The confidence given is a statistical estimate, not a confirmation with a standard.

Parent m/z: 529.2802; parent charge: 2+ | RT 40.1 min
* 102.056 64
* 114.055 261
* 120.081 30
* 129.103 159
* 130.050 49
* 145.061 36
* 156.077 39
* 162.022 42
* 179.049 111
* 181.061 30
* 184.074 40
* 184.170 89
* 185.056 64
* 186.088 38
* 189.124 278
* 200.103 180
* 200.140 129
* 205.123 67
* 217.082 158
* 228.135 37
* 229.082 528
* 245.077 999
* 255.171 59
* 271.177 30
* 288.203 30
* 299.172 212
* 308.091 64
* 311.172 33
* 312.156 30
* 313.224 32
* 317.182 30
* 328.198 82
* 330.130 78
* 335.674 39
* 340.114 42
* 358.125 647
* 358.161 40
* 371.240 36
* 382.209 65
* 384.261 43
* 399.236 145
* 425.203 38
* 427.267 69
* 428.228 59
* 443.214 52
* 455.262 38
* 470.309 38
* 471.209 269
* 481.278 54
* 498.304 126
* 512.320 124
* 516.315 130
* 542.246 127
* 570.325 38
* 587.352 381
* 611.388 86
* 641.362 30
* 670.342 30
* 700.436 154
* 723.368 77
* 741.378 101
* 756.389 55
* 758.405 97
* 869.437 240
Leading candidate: (ac)-ADEIAKAQVA
Certainty: very strong
Formula: C45H76N12O17 | Monoisotopic mass: 1056.5451 Da | Backbone bonds with an ion: 8 of 9 | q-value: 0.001 | Protein: Adenosine 5'-monophosphoramidase HINT1 (Hint1, P70349) | Location: 2-11 | Species: Mus musculus
Fragment assignments:
189.124 → y2
317.182 → y3
516.315 → y5
587.352 → y6
700.436 → y7
114.055 → b1
229.082 → b2
358.125 → b3
471.209 → b4
542.246 → b5
670.342 → b6
335.674 → b6²⁺
741.378 → b7
869.437 → b8
299.172 → y3-H2O
570.325 → y6-NH3
340.114 → b3-H2O
723.368 → b7-H2O
330.130 → a3
443.214 → a4
200.103 → int AQ
200.140 → int AK
217.082 → int DE-CO
228.135 → int QV
245.077 → int DE
271.177 → int AKA
313.224 → int IAK
328.198 → int KAQ
358.161 → int DEI
384.261 → int IAKA
399.236 → int AKAQ
427.267 → int KAQV
102.056 → immonium E

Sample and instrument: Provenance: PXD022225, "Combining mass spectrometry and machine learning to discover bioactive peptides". The specimen is from Mus musculus. Peptidome map of seven metabolically active mouse tissues (liver, muscle, ileum, brain, pancreas, epididymal and subcutaneous fat) from four diabetes-research mouse groups: leptin receptor-deficient db/db versus db/+ on C57BL/KS, and C57BL/6J on low-fat versus high-fat diet, with 12 animals per group. The data were used to train a machine learning model that ranks candidate bioactive peptides, some of which were then tested for function. Heat-stabilized tissue extracted with 0.5% acetic acid or 6 M urea, 10 kDa MWCO filtration, C8 StageTips, no reduction/alkylation; nano-LC C18 160 min gradient on Q Exactive/QE HF, top6 HCD DDA. Recorded for this sample: material: liver; strain: C57BL/KS; genotype: Lepr db/+; health: lean control; time: age 15 weeks. No enzymatic digestion preceded the measurement of these peptides. Fragmentation mode: HCD.